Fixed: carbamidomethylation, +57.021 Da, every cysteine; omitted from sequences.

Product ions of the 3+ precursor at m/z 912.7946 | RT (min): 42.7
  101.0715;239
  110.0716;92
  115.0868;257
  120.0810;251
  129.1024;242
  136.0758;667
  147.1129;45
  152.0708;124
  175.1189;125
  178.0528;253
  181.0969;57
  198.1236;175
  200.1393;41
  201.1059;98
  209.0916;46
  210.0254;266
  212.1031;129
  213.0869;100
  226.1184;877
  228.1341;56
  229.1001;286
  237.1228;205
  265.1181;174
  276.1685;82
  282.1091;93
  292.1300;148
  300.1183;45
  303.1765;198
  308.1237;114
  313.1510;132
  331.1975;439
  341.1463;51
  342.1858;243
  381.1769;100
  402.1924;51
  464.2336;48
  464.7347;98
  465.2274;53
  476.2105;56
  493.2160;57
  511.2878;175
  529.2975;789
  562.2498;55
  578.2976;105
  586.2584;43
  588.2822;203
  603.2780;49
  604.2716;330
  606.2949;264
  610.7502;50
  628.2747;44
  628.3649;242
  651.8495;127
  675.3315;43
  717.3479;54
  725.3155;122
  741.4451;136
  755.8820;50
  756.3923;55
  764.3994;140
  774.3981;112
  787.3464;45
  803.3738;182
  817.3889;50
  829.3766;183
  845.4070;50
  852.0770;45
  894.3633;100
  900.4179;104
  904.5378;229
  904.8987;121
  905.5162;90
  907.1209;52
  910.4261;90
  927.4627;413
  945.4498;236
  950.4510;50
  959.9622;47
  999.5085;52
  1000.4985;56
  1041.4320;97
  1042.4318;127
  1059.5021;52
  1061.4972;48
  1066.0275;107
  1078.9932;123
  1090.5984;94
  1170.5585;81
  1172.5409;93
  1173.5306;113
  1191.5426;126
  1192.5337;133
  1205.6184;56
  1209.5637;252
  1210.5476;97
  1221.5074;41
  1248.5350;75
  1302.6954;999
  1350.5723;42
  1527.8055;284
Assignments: {"immonium Q": 101.0715, "y1-H2O+": 129.1024, "immonium Y": 136.0758, "y1+": 147.1129, "a2+": 237.1228, "b2+": 265.1181, "int. PDS-H2O": 282.1091, "int. PDS": 300.1183, "int. PNT": 313.1510, "y3+": 331.1975, "int. QPD": 341.1463, "int. PML": 342.1858, "int. PNTY": 476.2105, "b4+": 493.2160, "y5-H2O+": 511.2878, "y5+": 529.2975, "int. PDSVY": 562.2498, "a5+": 578.2976, "b5-H2O+": 588.2822, "int. PNTYQ": 604.2716, "b5+": 606.2949, "y6+": 628.3649, "y12++": 651.8495, "int. PDSVYL": 675.3315, "y7+": 741.4451, "y14++": 764.3994, "b7+": 817.3889, "b8-H2O+": 900.4179, "prec-NH3+++": 907.1209, "y19++": 1066.0275, "b10-H2O+": 1191.5426, "b10-NH3+": 1192.5337, "b10+": 1209.5637, "y12+": 1302.6954, "y14+": 1527.8055}
Proposed sequence: YTPMLPNTYQPQPDSVYLVPTPSK (99%)
Modified residues: none
Molecular formula: C126H190N28O38S
Calculated monoisotopic mass: 2735.3517 Da
Explained intensity: 49%
Cleavages seen: 11 of 23
Protein: Breast cancer anti-estrogen resistance protein 1 (BCAR1, P56945)
Position in protein: 99-122
Organism: Homo sapiens
Order taken from the database: Y1-T2, P3-M4, P6-N7, T8-Q10, P11-Q12, P13-Y17, P20-T21, P22-S23

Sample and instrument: Organism(s): Homo sapiens. Conditions of this sample: strain: HUVEC; material: endothelial cell lysate immunoprecipitate; treatment: VEGF; time: 60 min; method: nanoLC-MS/MS Q Exactive, label-free DDA. How were the ions fragmented? By HCD.